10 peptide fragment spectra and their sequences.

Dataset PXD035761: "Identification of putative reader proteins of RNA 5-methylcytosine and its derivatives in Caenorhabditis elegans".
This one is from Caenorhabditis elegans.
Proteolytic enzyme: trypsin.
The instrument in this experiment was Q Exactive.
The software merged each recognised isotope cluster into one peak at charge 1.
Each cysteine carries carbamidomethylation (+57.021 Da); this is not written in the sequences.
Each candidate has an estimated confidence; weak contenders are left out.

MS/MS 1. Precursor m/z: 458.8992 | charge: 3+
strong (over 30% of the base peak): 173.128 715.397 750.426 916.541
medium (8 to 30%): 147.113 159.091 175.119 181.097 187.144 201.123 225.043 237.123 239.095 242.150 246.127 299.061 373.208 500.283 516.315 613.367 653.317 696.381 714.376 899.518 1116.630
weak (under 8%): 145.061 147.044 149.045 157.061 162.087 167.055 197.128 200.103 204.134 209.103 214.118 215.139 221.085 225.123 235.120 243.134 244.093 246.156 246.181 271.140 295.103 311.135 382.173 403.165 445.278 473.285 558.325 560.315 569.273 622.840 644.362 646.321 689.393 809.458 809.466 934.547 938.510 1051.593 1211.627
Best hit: YCLELHNQAVK 0.90
Annotation:
147.113 y1
246.181 y2
445.278 y4
696.381 y6
809.466 y7
938.510 y8
1051.593 y9
1211.627 y10

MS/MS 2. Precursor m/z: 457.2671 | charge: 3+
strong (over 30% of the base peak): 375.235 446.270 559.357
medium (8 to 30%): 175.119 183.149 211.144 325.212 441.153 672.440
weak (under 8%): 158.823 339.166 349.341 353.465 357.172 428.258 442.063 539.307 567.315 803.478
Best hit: ENLPLMIIASLR 0.99
Annotation:
175.119 y1
375.235 y3
446.270 y4
559.357 y5
672.440 y6
803.478 y7
357.172 b3
567.315 b5
428.258 y4-H2O
339.166 b3-H2O
183.149 int. LP-CO
211.144 int. LP

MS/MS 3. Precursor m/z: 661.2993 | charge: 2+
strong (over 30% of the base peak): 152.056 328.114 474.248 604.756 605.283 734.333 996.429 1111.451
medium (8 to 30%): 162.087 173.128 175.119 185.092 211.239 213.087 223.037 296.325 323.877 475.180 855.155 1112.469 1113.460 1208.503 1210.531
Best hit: IPDDFEMPMAR 0.99
Annotation:
175.119 y1
474.248 y4
605.283 y5
734.333 y6
996.429 y8
1111.451 y9
1208.503 y10
604.756 y10++
185.092 int. PD-CO
213.087 int. PD
328.114 int. PDD
475.180 int. PDDF

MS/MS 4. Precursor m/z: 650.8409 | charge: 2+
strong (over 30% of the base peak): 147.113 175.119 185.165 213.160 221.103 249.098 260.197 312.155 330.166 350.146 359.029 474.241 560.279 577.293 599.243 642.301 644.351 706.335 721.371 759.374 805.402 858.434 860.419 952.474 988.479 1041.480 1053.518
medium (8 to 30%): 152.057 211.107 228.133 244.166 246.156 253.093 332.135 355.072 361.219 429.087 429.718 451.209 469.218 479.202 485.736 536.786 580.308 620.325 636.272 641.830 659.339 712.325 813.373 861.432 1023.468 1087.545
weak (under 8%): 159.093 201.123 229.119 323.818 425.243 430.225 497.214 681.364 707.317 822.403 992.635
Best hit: (ac)-SVTLHTTSGDIK 0.99
Annotation:
147.113 y1
260.197 y2
620.325 y6
721.371 y7
858.434 y8
429.718 y8++
536.786 y10++
229.119 b2
330.166 b3
580.308 b5
681.364 b6
1041.480 b10
211.107 b2-H2O
312.155 b3-H2O
425.243 b4-H2O
1023.468 b10-H2O
201.123 a2
641.830 prec-H2O++

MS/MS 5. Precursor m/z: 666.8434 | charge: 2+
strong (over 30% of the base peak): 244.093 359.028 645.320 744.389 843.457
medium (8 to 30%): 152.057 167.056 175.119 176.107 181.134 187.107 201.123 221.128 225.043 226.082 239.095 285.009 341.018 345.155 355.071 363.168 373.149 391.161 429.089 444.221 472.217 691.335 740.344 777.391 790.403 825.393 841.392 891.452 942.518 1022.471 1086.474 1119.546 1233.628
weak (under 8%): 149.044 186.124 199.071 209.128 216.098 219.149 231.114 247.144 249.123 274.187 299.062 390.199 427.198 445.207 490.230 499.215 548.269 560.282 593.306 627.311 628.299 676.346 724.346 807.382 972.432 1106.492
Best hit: ENFVVVPSANEK 0.99
Annotation:
390.199 y3
548.269 y5
645.320 y6
744.389 y7
843.457 y8
942.518 y9
244.093 b2
391.161 b3
490.230 b4
627.311 y6-H2O
628.299 y6-NH3
226.082 b2-H2O
373.149 b3-H2O
472.217 b4-H2O
216.098 a2
363.168 a3
219.149 int. FV-CO
247.144 int. FV
499.215 int. PSANE

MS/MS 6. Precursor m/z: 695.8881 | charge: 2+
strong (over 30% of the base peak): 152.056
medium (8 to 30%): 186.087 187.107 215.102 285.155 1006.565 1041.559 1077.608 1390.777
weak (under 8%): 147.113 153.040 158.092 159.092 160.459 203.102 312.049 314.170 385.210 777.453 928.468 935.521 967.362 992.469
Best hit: DVVAASAFVERVK 0.99
Annotation:
147.113 y1
777.453 y6
935.521 y8
1006.565 y9
1077.608 y10
215.102 b2
314.170 b3
385.210 b4
187.107 a2

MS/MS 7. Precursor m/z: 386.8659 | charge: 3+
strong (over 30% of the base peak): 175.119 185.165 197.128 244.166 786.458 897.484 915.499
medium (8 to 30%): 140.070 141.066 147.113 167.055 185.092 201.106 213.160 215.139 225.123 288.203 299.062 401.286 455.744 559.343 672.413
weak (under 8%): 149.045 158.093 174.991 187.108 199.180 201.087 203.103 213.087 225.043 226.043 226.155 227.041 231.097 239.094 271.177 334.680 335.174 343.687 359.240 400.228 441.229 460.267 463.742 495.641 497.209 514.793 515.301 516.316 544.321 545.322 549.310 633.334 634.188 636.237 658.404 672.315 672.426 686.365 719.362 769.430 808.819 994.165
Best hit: ETELHTLGMK 0.90
Annotation:
147.113 y1
335.174 y3
549.310 y5
686.365 y6
343.687 y6++
400.228 y7++
231.097 b2
334.680 y6-H2O++
455.744 y8-H2O++
213.087 b2-H2O
203.103 a2

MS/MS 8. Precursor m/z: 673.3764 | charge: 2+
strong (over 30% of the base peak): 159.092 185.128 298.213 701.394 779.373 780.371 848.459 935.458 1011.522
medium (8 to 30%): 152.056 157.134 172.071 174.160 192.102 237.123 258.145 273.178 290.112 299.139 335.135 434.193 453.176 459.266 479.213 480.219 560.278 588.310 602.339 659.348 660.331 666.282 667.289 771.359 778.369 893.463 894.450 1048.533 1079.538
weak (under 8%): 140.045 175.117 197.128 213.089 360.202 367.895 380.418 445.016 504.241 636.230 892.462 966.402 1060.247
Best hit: IAILFQGVNDQK 0.90
Annotation:
504.241 y4
660.331 y6
935.458 y8
1048.533 y9
185.128 b2
298.213 b3
258.145 y2-NH3
771.359 y7-NH3
157.134 a2

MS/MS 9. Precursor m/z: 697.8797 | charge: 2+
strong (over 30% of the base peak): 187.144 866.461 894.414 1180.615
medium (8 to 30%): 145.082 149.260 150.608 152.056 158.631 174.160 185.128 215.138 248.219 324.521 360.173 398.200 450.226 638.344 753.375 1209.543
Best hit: TLSNIIDSGTFVK 0.90
Annotation:
638.344 y6
753.375 y7
866.461 y8
1180.615 y11
215.138 b2
398.200 b4-H2O
187.144 a2

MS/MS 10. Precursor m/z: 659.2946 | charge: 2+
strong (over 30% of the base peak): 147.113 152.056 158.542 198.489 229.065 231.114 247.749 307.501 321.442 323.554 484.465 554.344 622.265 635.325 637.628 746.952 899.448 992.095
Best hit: (pyro)-QFCSEEFFIK 0.90
Annotation:
147.113 y1
554.344 y4
899.448 y7
231.114 a2